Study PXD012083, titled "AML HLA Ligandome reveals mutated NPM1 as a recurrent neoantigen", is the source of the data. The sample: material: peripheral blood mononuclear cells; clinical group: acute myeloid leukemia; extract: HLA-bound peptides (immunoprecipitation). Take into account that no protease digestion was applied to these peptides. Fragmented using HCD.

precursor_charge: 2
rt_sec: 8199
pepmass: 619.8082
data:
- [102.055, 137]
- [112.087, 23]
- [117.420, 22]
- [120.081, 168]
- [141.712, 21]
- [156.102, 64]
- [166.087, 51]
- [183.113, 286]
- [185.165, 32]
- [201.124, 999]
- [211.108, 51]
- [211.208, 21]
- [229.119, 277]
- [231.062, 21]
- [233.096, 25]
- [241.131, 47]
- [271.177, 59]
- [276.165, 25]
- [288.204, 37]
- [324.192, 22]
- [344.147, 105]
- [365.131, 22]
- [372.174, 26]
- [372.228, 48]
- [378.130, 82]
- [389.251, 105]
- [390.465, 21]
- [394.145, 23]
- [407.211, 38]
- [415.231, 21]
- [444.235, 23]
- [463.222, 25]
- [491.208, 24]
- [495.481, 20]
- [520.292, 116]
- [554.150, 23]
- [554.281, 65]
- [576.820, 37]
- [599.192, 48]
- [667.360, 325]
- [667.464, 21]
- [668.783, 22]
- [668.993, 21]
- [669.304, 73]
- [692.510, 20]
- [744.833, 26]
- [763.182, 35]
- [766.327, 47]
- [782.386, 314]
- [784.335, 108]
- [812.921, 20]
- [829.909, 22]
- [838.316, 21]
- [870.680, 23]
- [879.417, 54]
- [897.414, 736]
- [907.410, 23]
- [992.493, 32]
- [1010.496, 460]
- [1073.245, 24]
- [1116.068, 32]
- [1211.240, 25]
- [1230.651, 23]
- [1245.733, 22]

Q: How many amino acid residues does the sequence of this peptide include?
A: Residues: 10.

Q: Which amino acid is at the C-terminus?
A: It is leucine or isoleucine (L/I).

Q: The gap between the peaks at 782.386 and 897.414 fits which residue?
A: The spacing comes out at 115.028. That corresponds to aspartate (D), residue mass 115.027.

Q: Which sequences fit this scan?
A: EVIDDFMTRL - 0.99

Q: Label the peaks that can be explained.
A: 102.055: a1, 112.087: immonium R-NH3, 120.081: immonium F, 201.124: a2, 211.108: b2-H2O, 229.119: b2, 231.062: int DD, 233.096: int MT, 271.177: y2-NH3, 288.204: y2, 324.192: b3-H2O, 344.147: int IDD, 372.228: y3-NH3, 378.130: int DDF, 389.251: y3, 394.145: int DFM, 520.292: y4, 667.360: y5, 782.386: y6, 897.414: y7, 992.493: y8-H2O, 1010.496: y8

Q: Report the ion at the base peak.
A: You are looking at a2 at m/z 201.124, which corresponds to the first 2 residues (EV), charge 1+, minus CO.

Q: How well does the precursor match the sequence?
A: Calculation gives m/z 619.8079, hence an error of +0.5 ppm.